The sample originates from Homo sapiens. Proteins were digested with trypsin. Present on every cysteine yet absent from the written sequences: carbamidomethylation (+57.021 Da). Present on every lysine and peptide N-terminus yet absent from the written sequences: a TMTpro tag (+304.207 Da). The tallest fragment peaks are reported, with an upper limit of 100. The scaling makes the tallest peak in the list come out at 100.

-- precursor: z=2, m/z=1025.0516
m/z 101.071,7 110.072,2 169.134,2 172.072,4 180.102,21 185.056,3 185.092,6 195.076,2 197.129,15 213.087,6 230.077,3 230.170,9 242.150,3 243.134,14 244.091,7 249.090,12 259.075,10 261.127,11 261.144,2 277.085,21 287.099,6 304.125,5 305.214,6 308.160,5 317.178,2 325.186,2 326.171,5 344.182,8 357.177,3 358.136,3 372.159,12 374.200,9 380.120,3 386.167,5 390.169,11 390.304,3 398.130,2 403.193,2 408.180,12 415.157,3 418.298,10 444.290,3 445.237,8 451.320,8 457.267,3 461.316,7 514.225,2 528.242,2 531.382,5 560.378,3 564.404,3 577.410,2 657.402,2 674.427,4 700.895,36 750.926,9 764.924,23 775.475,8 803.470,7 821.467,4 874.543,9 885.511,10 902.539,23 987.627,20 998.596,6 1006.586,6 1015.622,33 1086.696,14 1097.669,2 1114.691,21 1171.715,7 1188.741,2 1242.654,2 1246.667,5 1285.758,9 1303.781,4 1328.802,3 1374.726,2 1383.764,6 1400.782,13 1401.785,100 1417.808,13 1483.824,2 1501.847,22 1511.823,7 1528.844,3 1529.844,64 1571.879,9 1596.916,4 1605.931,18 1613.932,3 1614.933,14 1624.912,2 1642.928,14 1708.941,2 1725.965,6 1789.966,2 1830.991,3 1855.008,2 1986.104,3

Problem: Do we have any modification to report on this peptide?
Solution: Yes. To report: oxidation on M13.

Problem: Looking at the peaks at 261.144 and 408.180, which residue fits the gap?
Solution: The residue mass of methionine (M) with oxidation is 147.035, which matches the gap of 147.036.

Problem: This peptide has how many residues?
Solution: Number of residues: 15.

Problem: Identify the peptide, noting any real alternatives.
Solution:
  RVNEVIVGNDQLM(ox)EI (confidence 99%)

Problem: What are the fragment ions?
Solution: 261.144 (y2 +EI), 408.180 (y3 +M(ox)), 461.316 (b1 +R), 674.427 (b3 +VN), 803.470 (b4 +E), 902.539 (b5 +V), 1015.622 (b6 +I), 1114.691 (b7 +V), 1171.715 (b8 +G), 1285.758 (b9 +N), 1400.782 (b10 +D), 700.895 (b10^2+), 1528.844 (b11 +Q), 764.924 (b11^2+), 821.467 (b12^2+ +L), 243.134 (y2-H2O), 344.182 (y3-CH4SO), 390.169 (y3-H2O), 457.267 (y4-CH4SO), 657.402 (b3-NH3), 885.511 (b5-NH3), 998.596 (b6-NH3), 1097.669 (b7-NH3), 1383.764 (b10-NH3), 1511.823 (b11-NH3), 1624.912 (b12-NH3), 775.475 (a4), 874.543 (a5), 987.627 (a6), 1086.696 (a7), 287.099 (int(GND)), 357.177 (int(DQL)), 358.136 (int(NDQ)), 386.167 (int(VGND)), 415.157 (int(GNDQ)), 101.071 (imm Q), 305.214 (cleaved tag)

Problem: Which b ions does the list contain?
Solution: b1, b3, b4, b5, b6, b7, b8, b9, b10, b11 and b12.

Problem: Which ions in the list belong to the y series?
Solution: y2 and y3.